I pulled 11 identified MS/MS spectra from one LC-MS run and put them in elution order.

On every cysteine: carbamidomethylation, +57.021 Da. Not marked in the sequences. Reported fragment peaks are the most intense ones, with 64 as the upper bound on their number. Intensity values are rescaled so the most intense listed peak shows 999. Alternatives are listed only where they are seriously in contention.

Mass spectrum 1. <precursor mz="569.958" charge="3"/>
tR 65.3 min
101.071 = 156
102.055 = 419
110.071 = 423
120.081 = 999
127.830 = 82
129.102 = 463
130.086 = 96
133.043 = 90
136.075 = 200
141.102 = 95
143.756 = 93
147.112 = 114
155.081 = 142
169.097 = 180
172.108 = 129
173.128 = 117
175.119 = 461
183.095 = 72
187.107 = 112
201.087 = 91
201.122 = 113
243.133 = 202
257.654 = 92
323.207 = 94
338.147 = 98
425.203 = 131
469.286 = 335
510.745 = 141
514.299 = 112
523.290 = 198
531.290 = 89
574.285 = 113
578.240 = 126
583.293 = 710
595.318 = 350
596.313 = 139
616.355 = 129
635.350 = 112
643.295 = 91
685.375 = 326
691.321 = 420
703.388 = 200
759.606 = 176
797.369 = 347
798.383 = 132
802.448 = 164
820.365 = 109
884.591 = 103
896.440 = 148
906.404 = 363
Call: RVNVFSVSQCENIR
Estimated confidence: secure
What each peak is:
immonium Q: 101.071
immonium E: 102.055
b2-NH3^2: 120.081
immonium C(cam): 133.043
y1: 175.119
b4: 469.286
y4: 531.290
b5: 616.355
b6-H2O: 685.375
y5: 691.321
b6: 703.388
b7: 802.448
y7: 906.404

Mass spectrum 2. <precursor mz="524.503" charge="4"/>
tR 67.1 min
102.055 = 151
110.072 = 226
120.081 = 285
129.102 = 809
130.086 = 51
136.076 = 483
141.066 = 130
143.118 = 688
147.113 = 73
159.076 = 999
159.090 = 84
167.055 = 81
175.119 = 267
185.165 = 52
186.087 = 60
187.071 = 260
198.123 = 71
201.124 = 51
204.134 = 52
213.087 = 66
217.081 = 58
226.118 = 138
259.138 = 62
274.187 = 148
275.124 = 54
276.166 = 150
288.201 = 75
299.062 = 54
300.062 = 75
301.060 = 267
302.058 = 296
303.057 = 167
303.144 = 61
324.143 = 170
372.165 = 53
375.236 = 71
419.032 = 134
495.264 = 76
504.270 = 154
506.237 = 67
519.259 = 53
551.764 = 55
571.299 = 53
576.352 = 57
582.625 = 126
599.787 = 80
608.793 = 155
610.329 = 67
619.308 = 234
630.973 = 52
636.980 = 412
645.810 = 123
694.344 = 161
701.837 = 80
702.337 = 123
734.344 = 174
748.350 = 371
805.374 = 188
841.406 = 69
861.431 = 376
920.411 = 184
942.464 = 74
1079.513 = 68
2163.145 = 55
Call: DAYRPTTDADKIEDEVTR
Estimated confidence: secure
What each peak is:
immonium E: 102.055
immonium Y: 136.076
a2: 159.076
y1: 175.119
b2: 187.071
internal VT: 201.124
internal TD: 217.081
y2-NH3: 259.138
y2: 276.166
y3: 375.236
y8^2: 495.264
y4: 504.270
b4: 506.237
y15^3: 582.625
y5: 619.308
y16^3: 636.980
y11^2: 645.810
y6: 748.350
b7: 805.374
y7: 861.431
b8: 920.411

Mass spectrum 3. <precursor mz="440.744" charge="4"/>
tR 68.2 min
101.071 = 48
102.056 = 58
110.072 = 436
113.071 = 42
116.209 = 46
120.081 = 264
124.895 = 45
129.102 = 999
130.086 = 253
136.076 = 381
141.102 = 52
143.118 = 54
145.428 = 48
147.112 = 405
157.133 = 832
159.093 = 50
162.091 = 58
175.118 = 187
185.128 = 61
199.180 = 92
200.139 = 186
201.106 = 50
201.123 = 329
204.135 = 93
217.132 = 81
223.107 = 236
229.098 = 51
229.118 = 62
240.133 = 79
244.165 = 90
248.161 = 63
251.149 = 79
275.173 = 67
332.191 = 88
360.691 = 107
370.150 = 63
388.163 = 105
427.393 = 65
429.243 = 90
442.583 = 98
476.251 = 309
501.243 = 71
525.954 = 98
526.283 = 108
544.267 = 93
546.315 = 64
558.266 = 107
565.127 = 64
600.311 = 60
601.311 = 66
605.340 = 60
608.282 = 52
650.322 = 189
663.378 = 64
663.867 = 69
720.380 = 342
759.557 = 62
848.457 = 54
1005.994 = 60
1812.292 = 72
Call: AISYHLVQKPFPMTK
Estimated confidence: secure
What each peak is:
immonium Q: 101.071
immonium H: 110.072
immonium F: 120.081
y1-H2O: 129.102
y1-NH3: 130.086
immonium Y: 136.076
y1: 147.112
a2: 157.133
b2: 185.128
internal IS: 201.123
a3: 244.165
y2: 248.161
internal HL: 251.149
y6^2: 360.691
internal SYH-H2O: 370.150
internal SYH: 388.163
y11^3: 442.583
y4: 476.251
internal ISYH: 501.243
y13^3: 525.954
y13^3 M+1: 526.283
y11^2: 663.378
y6: 720.380
y7: 848.457

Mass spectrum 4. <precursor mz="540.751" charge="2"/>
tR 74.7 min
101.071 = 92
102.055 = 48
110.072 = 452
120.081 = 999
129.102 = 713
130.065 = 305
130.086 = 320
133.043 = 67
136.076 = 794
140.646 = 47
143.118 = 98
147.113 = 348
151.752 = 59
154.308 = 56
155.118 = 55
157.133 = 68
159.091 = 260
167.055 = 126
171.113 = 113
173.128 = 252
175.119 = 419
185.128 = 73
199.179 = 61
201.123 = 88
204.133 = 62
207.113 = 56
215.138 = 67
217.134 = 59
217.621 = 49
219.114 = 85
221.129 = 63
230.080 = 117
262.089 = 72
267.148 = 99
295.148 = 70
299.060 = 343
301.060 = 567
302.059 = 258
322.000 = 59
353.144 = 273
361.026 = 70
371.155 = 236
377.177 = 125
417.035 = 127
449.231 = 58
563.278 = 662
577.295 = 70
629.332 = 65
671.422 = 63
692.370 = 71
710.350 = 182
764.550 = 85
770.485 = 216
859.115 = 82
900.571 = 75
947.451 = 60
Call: [-17.0265]-QSATFSVSDR
Estimated confidence: probable
What each peak is:
immonium Q: 101.071
immonium F: 120.081
y1: 175.119
b4-H2O: 353.144
b4: 371.155
y3: 377.177
y5: 563.278
y6: 710.350

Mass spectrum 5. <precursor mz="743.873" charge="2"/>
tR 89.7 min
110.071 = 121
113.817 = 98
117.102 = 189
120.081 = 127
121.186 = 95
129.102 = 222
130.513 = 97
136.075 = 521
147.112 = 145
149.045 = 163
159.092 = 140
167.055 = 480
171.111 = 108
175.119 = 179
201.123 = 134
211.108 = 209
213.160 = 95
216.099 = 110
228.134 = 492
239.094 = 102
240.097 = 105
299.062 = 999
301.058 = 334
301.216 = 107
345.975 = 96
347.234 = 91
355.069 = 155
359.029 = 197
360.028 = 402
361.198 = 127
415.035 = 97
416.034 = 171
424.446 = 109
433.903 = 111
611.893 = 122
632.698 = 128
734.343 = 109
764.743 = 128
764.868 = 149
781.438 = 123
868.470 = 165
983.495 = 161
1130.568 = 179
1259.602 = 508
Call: VQEFDSGLLHWR
Estimated confidence: secure
What each peak is:
immonium H: 110.071
immonium F: 120.081
immonium W: 159.092
y1: 175.119
b2-NH3: 211.108
b2: 228.134
y2: 361.198
y6: 781.438
y7: 868.470
y8: 983.495
y9: 1130.568
y10: 1259.602

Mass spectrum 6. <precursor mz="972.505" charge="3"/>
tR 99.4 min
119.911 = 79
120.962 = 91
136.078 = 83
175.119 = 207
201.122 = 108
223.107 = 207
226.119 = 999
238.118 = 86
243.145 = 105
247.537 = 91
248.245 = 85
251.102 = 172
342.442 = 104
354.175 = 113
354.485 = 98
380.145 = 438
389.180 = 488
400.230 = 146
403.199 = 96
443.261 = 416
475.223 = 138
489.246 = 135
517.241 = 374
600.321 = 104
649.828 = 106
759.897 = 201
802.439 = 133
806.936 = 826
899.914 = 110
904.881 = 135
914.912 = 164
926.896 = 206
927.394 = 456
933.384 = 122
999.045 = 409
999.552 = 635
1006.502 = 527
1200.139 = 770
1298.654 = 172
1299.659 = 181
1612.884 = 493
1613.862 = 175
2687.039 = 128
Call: GAPQYPSAFPSSLPPVSLLPHEKDQPR
Estimated confidence: probable
What each peak is:
immonium Y: 136.078
y1: 175.119
internal SL: 201.122
b3: 226.119
b4: 354.175
internal PQY: 389.180
y3: 400.230
internal PSAF: 403.199
a5: 489.246
b5: 517.241
y14^2: 806.936
y18^2: 999.045
y18^2 M+1: 999.552
y8: 1006.502
y22^2: 1200.139
y14: 1612.884

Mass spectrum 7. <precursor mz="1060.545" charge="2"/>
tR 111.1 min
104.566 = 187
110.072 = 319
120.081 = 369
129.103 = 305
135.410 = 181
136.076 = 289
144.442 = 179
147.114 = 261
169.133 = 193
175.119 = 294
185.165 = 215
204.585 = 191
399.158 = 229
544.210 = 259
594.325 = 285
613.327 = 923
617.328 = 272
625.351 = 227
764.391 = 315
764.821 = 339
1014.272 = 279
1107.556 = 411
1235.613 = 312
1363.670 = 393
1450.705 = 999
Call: VLSEQLSQQTELFAEIER
Estimated confidence: probable
What each peak is:
immonium F: 120.081
y1: 175.119
a2: 185.165
y5: 617.328
y6: 764.391
y9: 1107.556
y10: 1235.613
y11: 1363.670
y12: 1450.705

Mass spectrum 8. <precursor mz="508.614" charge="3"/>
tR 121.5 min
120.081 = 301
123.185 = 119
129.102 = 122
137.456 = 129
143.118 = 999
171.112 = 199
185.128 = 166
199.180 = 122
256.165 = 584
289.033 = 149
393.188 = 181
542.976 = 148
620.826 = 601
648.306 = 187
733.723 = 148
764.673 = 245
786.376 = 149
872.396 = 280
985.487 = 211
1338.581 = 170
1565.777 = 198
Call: GLLAALLSHWEASR
Estimated confidence: probable
What each peak is:
a2: 143.118
b2: 171.112
internal LA: 185.128
internal LAA: 256.165
y6^2: 393.188
y11^2: 620.826
y5: 648.306
y7: 872.396
y8: 985.487

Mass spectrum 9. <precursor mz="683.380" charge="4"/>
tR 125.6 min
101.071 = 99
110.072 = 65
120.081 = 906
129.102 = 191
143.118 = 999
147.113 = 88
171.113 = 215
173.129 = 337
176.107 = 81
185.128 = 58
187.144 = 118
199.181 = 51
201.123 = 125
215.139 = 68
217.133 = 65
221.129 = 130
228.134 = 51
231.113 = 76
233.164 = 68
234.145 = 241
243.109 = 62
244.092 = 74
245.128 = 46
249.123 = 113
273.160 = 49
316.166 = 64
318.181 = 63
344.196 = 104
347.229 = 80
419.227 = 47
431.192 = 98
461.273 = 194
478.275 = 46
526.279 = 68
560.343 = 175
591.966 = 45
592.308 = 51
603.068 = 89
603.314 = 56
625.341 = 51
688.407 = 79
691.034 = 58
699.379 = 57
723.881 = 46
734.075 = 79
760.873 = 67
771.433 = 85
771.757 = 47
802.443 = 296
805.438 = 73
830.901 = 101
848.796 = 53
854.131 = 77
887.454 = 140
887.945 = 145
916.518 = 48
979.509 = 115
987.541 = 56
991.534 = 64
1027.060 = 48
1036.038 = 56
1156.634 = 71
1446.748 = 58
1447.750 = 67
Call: GLFTLFAGHLVKPFADTLNQVNISK
Estimated confidence: secure
What each peak is:
immonium Q: 101.071
immonium H: 110.072
immonium F: 120.081
y1-H2O: 129.102
a2: 143.118
y1: 147.113
b2: 171.113
internal IS-CO: 173.129
internal TL-CO: 187.144
internal IS: 201.123
internal TL: 215.139
internal PF-CO: 217.133
internal FT-CO: 221.129
internal LN: 228.134
internal FT-H2O: 231.113
y2: 234.145
internal NQ: 243.109
internal PF: 245.128
internal FT: 249.123
internal PFA: 316.166
b3: 318.181
y3: 347.229
b4: 419.227
internal PFAD: 431.192
y4: 461.273
y5: 560.343
y6: 688.407
y13^2: 723.881
y21^3: 771.433
y7: 802.443
y23^3: 854.131
b11: 1156.634
y13: 1446.748
y13 M+1: 1447.750

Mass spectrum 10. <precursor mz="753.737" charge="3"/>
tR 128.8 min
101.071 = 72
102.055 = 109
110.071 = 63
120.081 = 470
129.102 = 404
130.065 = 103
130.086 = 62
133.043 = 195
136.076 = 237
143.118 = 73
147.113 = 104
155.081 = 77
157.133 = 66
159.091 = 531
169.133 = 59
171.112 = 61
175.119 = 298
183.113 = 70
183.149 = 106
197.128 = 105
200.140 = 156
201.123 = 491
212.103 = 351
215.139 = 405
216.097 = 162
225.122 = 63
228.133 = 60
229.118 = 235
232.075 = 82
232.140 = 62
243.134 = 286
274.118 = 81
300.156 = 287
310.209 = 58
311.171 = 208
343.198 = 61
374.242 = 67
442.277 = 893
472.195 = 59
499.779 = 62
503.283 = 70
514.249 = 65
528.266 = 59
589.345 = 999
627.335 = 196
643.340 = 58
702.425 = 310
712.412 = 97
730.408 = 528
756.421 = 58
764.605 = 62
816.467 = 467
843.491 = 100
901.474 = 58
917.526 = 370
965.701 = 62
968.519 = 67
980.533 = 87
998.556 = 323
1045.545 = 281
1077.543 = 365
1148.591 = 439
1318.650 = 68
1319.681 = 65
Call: ELLDKIQSAIACTNIFPLGR
Estimated confidence: probable
What each peak is:
immonium Q: 101.071
a1: 102.055
immonium F: 120.081
immonium C(cam): 133.043
internal LG-CO: 143.118
internal LG: 171.112
y1: 175.119
internal NI-CO: 200.140
internal LD-CO: 201.123
a2: 215.139
internal QS: 216.097
b2-H2O: 225.122
internal NI: 228.133
internal LD: 229.118
internal AC: 232.075
y2: 232.140
b2: 243.134
internal SAIA: 343.198
y4: 442.277
b9^2: 499.779
y5: 589.345
y6: 702.425
b6: 712.412
y7: 816.467
y8: 917.526
b9-H2O: 980.533
b9: 998.556
y9: 1077.543
y10: 1148.591

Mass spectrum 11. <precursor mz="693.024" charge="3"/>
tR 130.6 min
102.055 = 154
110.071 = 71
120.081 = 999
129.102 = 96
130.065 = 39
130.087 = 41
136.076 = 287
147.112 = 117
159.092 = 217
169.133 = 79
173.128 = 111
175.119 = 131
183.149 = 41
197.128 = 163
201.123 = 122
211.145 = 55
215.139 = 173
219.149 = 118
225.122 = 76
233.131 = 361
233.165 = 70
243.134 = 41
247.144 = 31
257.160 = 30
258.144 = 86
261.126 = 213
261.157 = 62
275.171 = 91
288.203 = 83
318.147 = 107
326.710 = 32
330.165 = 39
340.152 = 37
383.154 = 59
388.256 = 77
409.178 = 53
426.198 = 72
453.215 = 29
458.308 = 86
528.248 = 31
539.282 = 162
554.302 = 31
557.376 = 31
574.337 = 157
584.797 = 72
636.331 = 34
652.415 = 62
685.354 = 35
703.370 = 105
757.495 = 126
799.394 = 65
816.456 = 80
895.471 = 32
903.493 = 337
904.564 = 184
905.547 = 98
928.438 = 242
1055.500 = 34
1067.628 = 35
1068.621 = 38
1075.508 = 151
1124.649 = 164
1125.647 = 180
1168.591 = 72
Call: LPAGAEPYEFVSLEWLQK
Estimated confidence: secure
What each peak is:
immonium E: 102.055
immonium F: 120.081
y1-H2O: 129.102
y1-NH3: 130.087
immonium Y: 136.076
y1: 147.112
immonium W: 159.092
internal SL-CO: 173.128
a2: 183.149
internal SL: 201.123
b2: 211.145
internal LE-CO: 215.139
internal FV-CO: 219.149
internal LE-H2O: 225.122
internal LE: 243.134
internal FV: 247.144
y2-H2O: 257.160
y2-NH3: 258.144
y2: 275.171
internal SLE: 330.165
y3: 388.256
internal PAGAE: 426.198
b6: 539.282
y4: 574.337
b7: 636.331
y5-H2O: 685.354
y5: 703.370
b8: 799.394
y6: 816.456
y7: 903.493
b9: 928.438
b10: 1075.508
Likely also present: M[+15.9949]LGYFSLVGLLR (2+), giving y1 175.119, b2 261.126, y2 288.203, b3 318.147, y4 458.308, y5 557.376, y7 757.495, y8 904.564, y9 1067.628, y10 1124.649

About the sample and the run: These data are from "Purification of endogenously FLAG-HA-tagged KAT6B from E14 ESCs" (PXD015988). Source species: Mus musculus. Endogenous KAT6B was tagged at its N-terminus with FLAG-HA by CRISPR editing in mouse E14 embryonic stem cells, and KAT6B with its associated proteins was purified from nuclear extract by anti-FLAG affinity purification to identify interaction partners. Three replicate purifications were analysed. Sample conditions: strain: E14 embryonic stem cells; material: nuclear extract; genotype: endogenous N-terminal FLAG-HA-tagged Kat6b; treatment: FLAG affinity purification, bait KAT6B; extract: anti-FLAG pull-down eluate, in-gel trypsin digest. Digestion was done with trypsin. Acquisition: HCD on Orbitrap Fusion Lumos.